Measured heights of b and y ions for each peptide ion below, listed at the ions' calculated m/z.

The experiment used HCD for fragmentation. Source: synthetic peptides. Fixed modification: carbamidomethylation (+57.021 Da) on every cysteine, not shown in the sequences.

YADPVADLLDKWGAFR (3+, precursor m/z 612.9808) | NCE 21
m=801.917 i=999 y14++
m=744.404 i=949 y13++
m=235.108 i=589 b2
m=350.135 i=519 b3
m=837.436 i=230 y15++
m=646.343 i=80 y11++
m=695.878 i=50 y12++
m=553.311 i=40 y9++
m=450.246 i=30 y4
m=610.825 i=30 y10++
m=382.714 i=20 y6++
m=636.325 i=20 y5
m=546.256 i=10 b5
m=764.420 i=10 y6

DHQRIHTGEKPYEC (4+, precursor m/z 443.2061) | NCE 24
m=531.259 i=999 b13+++
m=179.048 i=679 y1
m=488.244 i=200 b12+++
m=537.757 i=200 b9++
m=394.202 i=190 b6++
m=253.093 i=100 b2
m=473.236 i=70 b8++
m=601.805 i=70 b10++
m=358.841 i=40 b9+++
m=401.539 i=40 b10+++
m=433.890 i=40 b11+++
m=444.725 i=40 b7++
m=492.211 i=40 y8++
m=506.577 i=40 y12+++
m=568.207 i=40 y4
m=296.819 i=30 b7+++
m=308.091 i=30 y2
m=650.337 i=30 b5
m=315.827 i=20 b8+++
m=696.302 i=20 y5
m=787.396 i=20 b6
m=263.137 i=10 b6+++
m=825.345 i=10 y6

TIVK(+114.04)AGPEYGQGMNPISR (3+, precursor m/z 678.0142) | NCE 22
m=909.452 i=999 y16++
m=774.393 i=370 y7
m=859.918 i=370 y15++
m=215.139 i=350 b2
m=703.330 i=290 y13++
m=738.849 i=240 y14++
m=674.819 i=230 y12++
m=472.288 i=200 y4
m=586.331 i=190 y5
m=902.451 i=170 y8
m=959.473 i=130 y9
m=717.371 i=110 y6
m=684.404 i=80 b6
m=556.345 i=70 b4
m=627.382 i=70 b5
m=451.729 i=60 y8++
m=480.240 i=50 y9++
m=561.772 i=50 y10++
m=780.877 i=50 b14++
m=1073.563 i=50 b9
m=175.119 i=40 y1
m=262.151 i=40 y2
m=723.856 i=40 b13++
m=1122.536 i=40 y10
m=314.207 i=30 b3
m=537.285 i=30 b9++

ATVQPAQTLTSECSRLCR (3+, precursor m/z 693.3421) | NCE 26
m=839.904 i=999 y14++
m=903.933 i=150 y15++
m=953.467 i=70 y16++
m=400.219 i=60 b4
m=691.829 i=40 y11++
m=173.092 i=30 b2
m=791.377 i=30 y13++
m=584.763 i=20 y9++
m=641.306 i=20 y10++
m=755.859 i=20 y12++
m=272.160 i=10 b3

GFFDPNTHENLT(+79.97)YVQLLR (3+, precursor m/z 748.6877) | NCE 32
m=889.435 i=999 y14++
m=529.346 i=440 y4
m=205.097 i=380 b2
m=791.477 i=350 y6
m=175.119 i=340 y1
m=628.414 i=250 y5
m=946.949 i=240 y15++
m=401.287 i=220 y3
m=1020.483 i=140 y16++
m=783.887 i=130 y12++

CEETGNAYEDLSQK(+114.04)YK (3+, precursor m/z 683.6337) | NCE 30
m=767.405 i=999 y5
m=762.272 i=739 b7
m=995.516 i=579 y7
m=1124.558 i=490 y8
m=552.314 i=300 y3
m=691.235 i=290 b6
m=290.081 i=270 b2
m=880.489 i=250 y6
m=680.373 i=240 y4
m=310.176 i=210 y2
m=419.123 i=200 b3
m=147.113 i=130 y1
m=520.171 i=110 b4
m=1169.405 i=100 b10
m=1287.622 i=100 y9
m=577.192 i=80 b5
m=925.336 i=80 b8
m=440.748 i=60 y6++
m=384.206 i=50 y5++
m=562.783 i=40 y8++
m=498.261 i=30 y7++
m=644.314 i=30 y9++
m=765.365 i=30 y12++
m=815.889 i=30 y13++
m=679.833 i=20 y10++
m=736.854 i=20 y11++
m=1054.378 i=20 b9
m=1358.659 i=20 y10

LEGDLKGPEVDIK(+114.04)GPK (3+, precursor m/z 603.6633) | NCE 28
m=783.928 i=999 y14++
m=848.449 i=450 y15++
m=243.134 i=230 b2
m=1153.621 i=190 y10
m=697.904 i=180 y12++
m=641.362 i=90 y11++
m=771.436 i=90 y6
m=301.187 i=60 y3
m=543.325 i=60 y4
m=755.417 i=60 y13++
m=1096.600 i=60 y9
m=656.409 i=50 y5
m=870.504 i=40 y7
m=415.182 i=30 b4
m=939.478 i=30 b9
m=244.166 i=20 y2
m=577.314 i=20 y10++
m=300.155 i=10 b3
m=435.756 i=10 y7++
m=470.243 i=10 b9++
m=548.803 i=10 y9++
m=1266.658 i=10 b12

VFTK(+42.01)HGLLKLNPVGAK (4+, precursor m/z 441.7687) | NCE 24
m=555.666 i=999 y15+++
m=506.644 i=799 y14+++
m=623.885 i=180 y12++
m=555.356 i=100 y11++
m=471.293 i=70 y5
m=247.144 i=60 b2
m=698.420 i=60 y7
m=708.938 i=60 y13++
m=472.961 i=50 y13+++
m=585.336 i=40 y6
m=275.171 i=30 y3
m=759.462 i=30 y14++
m=147.113 i=20 y1
m=413.761 i=20 y8++
m=416.259 i=20 y12+++
m=470.303 i=20 y9++
m=695.914 i=20 b12++
m=236.150 i=10 y5++
m=647.388 i=10 b11++
m=826.515 i=10 y8

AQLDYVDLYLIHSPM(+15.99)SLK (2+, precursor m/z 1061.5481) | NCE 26
m=815.408 i=999 y7
m=678.349 i=789 y6
m=1041.576 i=639 y9
m=200.103 i=589 b2
m=928.492 i=589 y8
m=591.317 i=549 y5
m=1204.639 i=519 y10
m=1432.750 i=440 y12
m=690.346 i=370 b6
m=805.373 i=340 b7
m=962.000 i=310 y16++
m=847.945 i=300 y14++
m=1081.520 i=300 b9
m=428.214 i=280 b4
m=918.457 i=260 b8
m=1531.819 i=250 y13
m=1317.724 i=240 y11
m=1194.604 i=230 b10
m=1444.747 i=210 b12
m=905.458 i=170 y15++
m=313.187 i=150 b3
m=1307.688 i=130 b11
m=347.229 i=110 y3
m=147.113 i=60 y1
m=766.413 i=60 y13++
m=260.197 i=40 y2
m=659.365 i=30 y11++

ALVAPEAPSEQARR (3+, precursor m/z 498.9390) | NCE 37
m=570.791 i=999 y10++
m=457.744 i=579 y8++
m=185.128 i=470 b2
m=606.310 i=470 y11++
m=655.844 i=290 y12++
m=422.225 i=210 y7++
m=522.265 i=200 y9++
m=284.197 i=190 b3
m=175.119 i=130 y1
m=843.443 i=100 y7
m=530.316 i=40 y4
m=914.480 i=40 y8
m=265.662 i=20 y4++
m=746.390 i=20 y6
m=1043.523 i=20 y9
m=355.234 i=10 b4
m=1140.576 i=10 y10

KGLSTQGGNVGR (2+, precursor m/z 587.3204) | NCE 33
m=1045.538 i=999 y11
m=875.433 i=959 y9
m=559.295 i=699 y6
m=788.401 i=589 y8
m=687.353 i=470 y7
m=299.208 i=310 b3
m=988.517 i=300 y10
m=175.119 i=220 y1
m=186.124 i=160 b2
m=232.140 i=130 y2
m=502.273 i=130 y5
m=386.240 i=120 b4
m=615.346 i=90 b6
m=487.287 i=70 b5
m=843.432 i=70 b9
m=942.500 i=60 b10
m=331.209 i=50 y3
m=445.252 i=30 y4
m=672.367 i=30 b7
m=999.522 i=30 b11
m=422.220 i=20 b9++
m=438.220 i=20 y9++

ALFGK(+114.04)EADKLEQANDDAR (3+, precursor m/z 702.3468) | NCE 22
m=960.956 i=999 y16++
m=887.422 i=932 y15++
m=789.349 i=466 y7
m=737.842 i=422 y13++
m=661.290 i=400 y6
m=658.846 i=355 b11++
m=758.394 i=311 b13++
m=185.128 i=289 b2
m=590.253 i=278 y5
m=722.875 i=266 b12++
m=918.391 i=244 y8
m=930.442 i=222 b16++
m=246.156 i=200 y2
m=594.325 i=200 b10++
m=858.911 i=200 y14++
m=673.321 i=178 y12++
m=631.356 i=122 b5
m=637.802 i=111 y11++
m=361.183 i=89 y3
m=476.210 i=89 y4
m=332.197 i=78 b3
m=831.436 i=78 b7
m=946.463 i=78 b8
m=395.178 i=67 y7++
m=1031.475 i=67 y9
m=1074.558 i=67 b9
m=537.783 i=55 b9++
m=872.929 i=55 b15++
m=1187.642 i=55 b10
m=1316.684 i=55 b11